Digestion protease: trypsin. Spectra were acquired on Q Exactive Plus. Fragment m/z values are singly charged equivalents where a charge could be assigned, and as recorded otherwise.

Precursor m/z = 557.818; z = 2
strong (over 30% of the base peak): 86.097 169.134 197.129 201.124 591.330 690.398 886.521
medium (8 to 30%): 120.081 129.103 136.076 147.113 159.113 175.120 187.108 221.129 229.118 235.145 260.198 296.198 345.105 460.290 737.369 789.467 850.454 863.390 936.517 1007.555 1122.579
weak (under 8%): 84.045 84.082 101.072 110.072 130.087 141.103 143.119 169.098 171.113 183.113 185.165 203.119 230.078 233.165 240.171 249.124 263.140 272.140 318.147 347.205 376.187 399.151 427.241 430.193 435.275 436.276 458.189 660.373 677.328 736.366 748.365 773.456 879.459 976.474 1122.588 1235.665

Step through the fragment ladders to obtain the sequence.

The precursor at m/z 557.818 with charge 2+ has a neutral mass of 1113.621 Da.

y-ion series, C-terminus onward, starting at 19.018 (water plus a proton):
y1 175.120: +156.102 = R
y3 347.205: +172.085 = a gap (could be A + T, in either order)
y4 460.290: +113.085 = L/I
y5 591.330: +131.040 = M
y6 690.398: +99.068 = V
y7 789.467: +99.069 = V
y8 886.521: +97.054 = P
Gap from the last y ion to MH+: 228.11 = a gap (could be D + L/I, or E + V, or M + P, in either order)

Result: {228.11}PVVML{172.085}R, incomplete where a mass is shown. L stands for leucine or isoleucine, which have the same mass.

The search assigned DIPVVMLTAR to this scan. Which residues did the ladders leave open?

The gap of 228.11 is DI, calculated 228.111.
The gap of 172.085 is TA, calculated 172.085.
Total: 1113.622 Da calculated, 1113.621 Da from the precursor.

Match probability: 99%
Annotated peaks: 86.097 (L/I immonium) | 169.134 (internal PV-CO) | 175.120 (y1) | 197.129 (internal PV) | 201.124 (a2) | 229.118 (b2) | 296.198 (internal PVV) | 347.205 (y3) | 427.241 (internal PVVM) | 460.290 (y4) | 591.330 (y5) | 690.398 (y6) | 789.467 (y7) | 886.521 (y8)